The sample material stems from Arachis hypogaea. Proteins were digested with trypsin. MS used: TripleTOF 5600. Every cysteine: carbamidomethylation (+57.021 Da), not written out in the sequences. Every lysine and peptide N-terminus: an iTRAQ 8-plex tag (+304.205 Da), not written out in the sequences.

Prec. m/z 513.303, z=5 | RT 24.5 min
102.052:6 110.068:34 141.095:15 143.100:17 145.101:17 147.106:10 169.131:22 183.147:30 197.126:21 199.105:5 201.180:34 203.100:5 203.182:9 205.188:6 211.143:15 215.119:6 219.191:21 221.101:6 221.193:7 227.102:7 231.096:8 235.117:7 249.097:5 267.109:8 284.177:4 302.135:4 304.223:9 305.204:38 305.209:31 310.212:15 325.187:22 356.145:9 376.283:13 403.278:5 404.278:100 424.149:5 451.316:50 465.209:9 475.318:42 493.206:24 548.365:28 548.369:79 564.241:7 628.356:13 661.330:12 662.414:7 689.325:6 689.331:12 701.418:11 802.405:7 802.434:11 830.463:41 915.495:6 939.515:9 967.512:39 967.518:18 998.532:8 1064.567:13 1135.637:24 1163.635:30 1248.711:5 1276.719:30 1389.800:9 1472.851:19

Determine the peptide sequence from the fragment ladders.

The 5+ precursor at m/z 513.303 corresponds to a neutral mass of 2561.479 Da.

y ladder, read from the C-terminal end, beginning with water plus a proton (19.018):
y1 451.316: +432.298 = K(+304.21)
y2 548.369: +97.053 = P
y3 662.414: +114.045 = N
Final y -> MH+: 1900.07 = residues left unassigned

b ladder (N-terminus first), start = proton (1.007):
b1 404.278: +403.271 = V with the terminal +304.21
b2 475.318: +71.040 = A
b4 701.418: +226.100 = possibly E + P
b5 830.463: +129.045 = E
b6 967.512: +137.049 = H
b7 1064.567: +97.055 = P
b8 1163.635: +99.068 = V
b9 1276.719: +113.084 = L/I
b10 1389.800: +113.081 = L/I

b 1389.800 plus y 662.414 differs from the neutral mass plus two protons by 511.28 = residues left unassigned

Result: VA[226.100 Da]EHPVLL[511.28 Da]NPK, incomplete where a mass is shown. Each L may be isoleucine.

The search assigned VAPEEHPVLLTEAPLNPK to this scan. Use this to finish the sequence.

- PE: calculated 226.095, observed 226.100
- TEAPL: calculated 511.264, observed 511.28
The peptide's calculated mass is 2561.468 Da.

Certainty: almost certain, 99%
Labelled peaks: 404.278 is b1, 548.369 is y2, 451.316 is y1, 475.318 is b2, 830.463 is b5, 967.512 is b6, 110.068 is imm(H), 1163.635 is b8, 1276.719 is b9, 1135.637 is a8, 493.206 is internal-PEEH, 325.187 is internal-PLN, 197.126 is internal-PV, 1472.851 is b11-18, 310.212 is internal-PVL, 211.143 is internal-PL, 376.283 is a1, 1064.567 is b7, 701.418 is b4, 939.515 is a6, 356.145 is internal-PEE, 1389.800 is b10, 267.109 is internal-EH, 231.096 is internal-TE, 227.102 is internal-PE, 235.117 is internal-HP, 662.414 is y3, 689.325 is internal-PEEHPV, 203.100 is internal-TE-28, 249.097 is internal-EH-18, 302.135 is internal-TEA